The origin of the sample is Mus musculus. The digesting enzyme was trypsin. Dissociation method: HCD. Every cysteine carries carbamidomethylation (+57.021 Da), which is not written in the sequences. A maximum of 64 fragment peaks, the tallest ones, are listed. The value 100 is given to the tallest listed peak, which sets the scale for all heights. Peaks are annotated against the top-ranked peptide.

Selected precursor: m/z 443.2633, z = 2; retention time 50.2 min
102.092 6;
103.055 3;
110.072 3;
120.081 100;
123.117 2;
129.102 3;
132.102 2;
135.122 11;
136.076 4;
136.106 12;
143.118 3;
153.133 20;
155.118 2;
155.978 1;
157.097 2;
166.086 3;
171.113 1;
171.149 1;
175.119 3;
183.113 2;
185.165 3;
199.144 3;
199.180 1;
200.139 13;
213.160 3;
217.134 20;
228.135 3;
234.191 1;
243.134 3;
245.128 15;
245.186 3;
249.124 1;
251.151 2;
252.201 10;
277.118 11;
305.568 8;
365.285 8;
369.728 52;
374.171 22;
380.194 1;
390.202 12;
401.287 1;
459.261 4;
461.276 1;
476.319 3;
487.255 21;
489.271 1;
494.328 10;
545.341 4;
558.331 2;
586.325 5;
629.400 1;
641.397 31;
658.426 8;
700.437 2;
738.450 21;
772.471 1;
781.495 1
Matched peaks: [(153.133, "y1+"), (252.201, "y2+"), (365.285, "y3+"), (494.328, "y4+"), (641.397, "y5+"), (738.450, "y6+"), (369.728, "y6++"), (245.128, "b2+"), (135.122, "y1-H2O+"), (136.106, "y1-NH3+"), (234.191, "y2-H2O+"), (476.319, "y4-H2O+"), (217.134, "a2+"), (185.165, "internal LV-CO"), (213.160, "internal LV"), (243.134, "internal EL"), (249.124, "internal FE-CO"), (277.118, "internal FE"), (374.171, "internal PFE"), (390.202, "internal FEL"), (487.255, "internal PFEL"), (489.271, "internal FELV"), (586.325, "internal PFELV"), (120.081, "imm F")]
Suggested sequence: FPFELVK[+6.0201]
How sure: about even
Competing matches: FPFEIVK[+6.0201] [about even]
Measured neutral mass: 884.512 Da